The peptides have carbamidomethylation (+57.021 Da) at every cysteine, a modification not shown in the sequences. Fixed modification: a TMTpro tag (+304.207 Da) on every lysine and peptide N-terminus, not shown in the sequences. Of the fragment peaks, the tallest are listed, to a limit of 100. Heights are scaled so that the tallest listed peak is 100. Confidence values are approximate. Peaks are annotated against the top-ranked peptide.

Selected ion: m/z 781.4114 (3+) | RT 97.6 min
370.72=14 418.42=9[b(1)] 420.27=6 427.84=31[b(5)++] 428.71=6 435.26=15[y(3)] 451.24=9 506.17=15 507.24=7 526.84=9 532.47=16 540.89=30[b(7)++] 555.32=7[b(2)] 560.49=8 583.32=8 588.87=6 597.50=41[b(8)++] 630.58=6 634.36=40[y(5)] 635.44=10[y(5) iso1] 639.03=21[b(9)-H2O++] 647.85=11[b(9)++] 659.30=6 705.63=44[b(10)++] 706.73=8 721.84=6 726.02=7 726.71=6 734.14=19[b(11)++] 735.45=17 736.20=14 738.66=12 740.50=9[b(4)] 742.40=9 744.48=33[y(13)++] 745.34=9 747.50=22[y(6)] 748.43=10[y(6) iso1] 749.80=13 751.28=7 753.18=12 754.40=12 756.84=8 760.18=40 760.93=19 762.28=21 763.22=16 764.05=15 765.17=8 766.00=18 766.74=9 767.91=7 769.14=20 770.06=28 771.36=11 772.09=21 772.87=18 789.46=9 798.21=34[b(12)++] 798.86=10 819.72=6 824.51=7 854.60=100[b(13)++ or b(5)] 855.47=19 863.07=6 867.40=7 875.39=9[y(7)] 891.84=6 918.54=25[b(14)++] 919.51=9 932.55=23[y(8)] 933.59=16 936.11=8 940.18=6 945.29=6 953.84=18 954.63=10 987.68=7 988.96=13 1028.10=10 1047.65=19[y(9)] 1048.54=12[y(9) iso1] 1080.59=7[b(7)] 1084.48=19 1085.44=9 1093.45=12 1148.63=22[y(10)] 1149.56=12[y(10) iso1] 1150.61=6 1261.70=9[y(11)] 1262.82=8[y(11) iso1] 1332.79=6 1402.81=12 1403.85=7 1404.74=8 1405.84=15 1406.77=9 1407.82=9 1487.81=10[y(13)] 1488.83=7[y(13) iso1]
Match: IHNANPELTDGQIQAM(+15.99)LR via the M+1 peak [more likely than not]

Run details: The sample material stems from Homo sapiens. Recorded for this sample: strain: HEK293A; material: cells; extract: streptavidin pulldown of biotinylated proteins; multiplexed conditions: Galphaq(Q209L)-TurboID, Galphaq(wild type)-TurboID, TurboID-CaaX control. Enzymatic digestion was performed using trypsin. MS instrument: Orbitrap Fusion | fragmentation: CID. Fragments were measured at unit resolution, so match them within 0.5 m/z.